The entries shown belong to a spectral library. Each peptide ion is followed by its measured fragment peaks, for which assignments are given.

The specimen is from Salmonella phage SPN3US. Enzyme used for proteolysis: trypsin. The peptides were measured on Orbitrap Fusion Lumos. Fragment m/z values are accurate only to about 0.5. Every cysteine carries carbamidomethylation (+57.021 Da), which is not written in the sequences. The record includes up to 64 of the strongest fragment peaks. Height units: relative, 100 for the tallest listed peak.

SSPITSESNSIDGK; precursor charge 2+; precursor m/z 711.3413
peak(129.21, 16) = y1-H2O / peak(136.11, 9) / peak(147.15, 17) = y1 or a2 / peak(157.20, 6) = b2-H2O / peak(175.24, 42) = b2
peak(183.20, 91) / peak(204.14, 27) = y2 / peak(211.21, 46) / peak(215.29, 6) / peak(216.16, 6)
peak(233.20, 9) / peak(243.20, 6) / peak(254.16, 25) = b3-H2O / peak(261.19, 14) / peak(271.28, 5)
peak(272.21, 11) = b3 / peak(288.35, 6) / peak(294.21, 11) / peak(297.28, 5) / peak(312.32, 22)
peak(319.24, 23) = y3 / peak(321.30, 5) / peak(357.38, 7) = a4 / peak(374.28, 7) / peak(381.23, 5)
peak(385.27, 8) = b4 / peak(399.34, 9) / peak(424.33, 16) / peak(432.33, 10) = y4 / peak(434.37, 5)
peak(450.32, 5) / peak(451.32, 6) / peak(468.41, 6) = b5-H2O / peak(509.28, 8) / peak(510.28, 8) = y10-H2O++
peak(519.44, 15) = y5 or y10++ / peak(531.32, 11) / peak(537.42, 12) / peak(554.43, 6) / peak(555.25, 8) = b6-H2O
peak(604.39, 5) / peak(606.38, 8) / peak(615.44, 20) = y6-H2O or y12-H2O++ / peak(624.47, 39) = y12++ / peak(633.38, 8) = y6
peak(647.40, 6) / peak(651.41, 8) / peak(653.80, 6) / peak(683.39, 9) / peak(693.47, 44)
peak(694.41, 51) / peak(702.54, 14) / peak(719.38, 6) / peak(720.34, 24) = y7 / peak(849.45, 14) = y8
peak(936.52, 45) = y9 / peak(937.58, 5) = y9 iso1 / peak(995.46, 5) / peak(1019.47, 6) = y10-H2O / peak(1037.49, 100) = y10
peak(1038.46, 21) = y10 iso1 / peak(1044.58, 6) / peak(1150.63, 15) = y11 / peak(1247.63, 6)
Estimated confidence: very high

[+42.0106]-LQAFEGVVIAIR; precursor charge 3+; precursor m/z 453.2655
peak(102.09, 9) / peak(104.19, 7) / peak(120.13, 17) = imm F / peak(128.11, 10) = a1 / peak(129.13, 12)
peak(130.17, 7) / peak(136.13, 15) / peak(155.16, 6) / peak(157.16, 33) = y1-H2O / peak(158.15, 7)
peak(173.19, 8) / peak(175.16, 27) = y1 / peak(185.20, 41) / peak(213.13, 10) / peak(221.18, 10)
peak(233.14, 11) / peak(234.19, 15) / peak(236.83, 9) = y4++ / peak(247.10, 6) / peak(249.16, 9)
peak(266.20, 19) = b2-H2O / peak(271.19, 12) = y2-NH3 / peak(277.15, 9) / peak(284.18, 34) = b2 / peak(285.26, 8)
peak(288.23, 19) = y2 / peak(316.21, 8) / peak(324.18, 7) / peak(334.14, 16) / peak(337.22, 13) = b3-H2O
peak(338.22, 9) / peak(340.22, 7) / peak(342.25, 7) = y3-NH3 / peak(347.20, 9) / peak(348.15, 7)
peak(355.19, 46) = b3 / peak(356.27, 10) = b3 iso1 / peak(359.24, 79) = y3 / peak(360.22, 23) = y3 iso1 / peak(405.18, 10)
peak(416.04, 12) / peak(472.31, 100) = y4 / peak(473.31, 31) = y4 iso1 / peak(474.27, 8) / peak(480.04, 16)
peak(494.33, 7) / peak(502.24, 15) = b4 / peak(530.26, 6) / peak(538.09, 13) = y10++ / peak(544.56, 17)
peak(571.41, 71) = y5 / peak(572.39, 29) = y5 iso1 / peak(581.29, 21) / peak(602.15, 18) = y11++ / peak(619.93, 11)
peak(631.27, 7) = b5 / peak(670.37, 8) / peak(671.39, 6) / peak(680.43, 7) / peak(683.66, 24)
peak(684.36, 9) / peak(688.36, 18) = b6 / peak(689.34, 8) = b6 iso1 / peak(748.45, 16)
Estimated confidence: high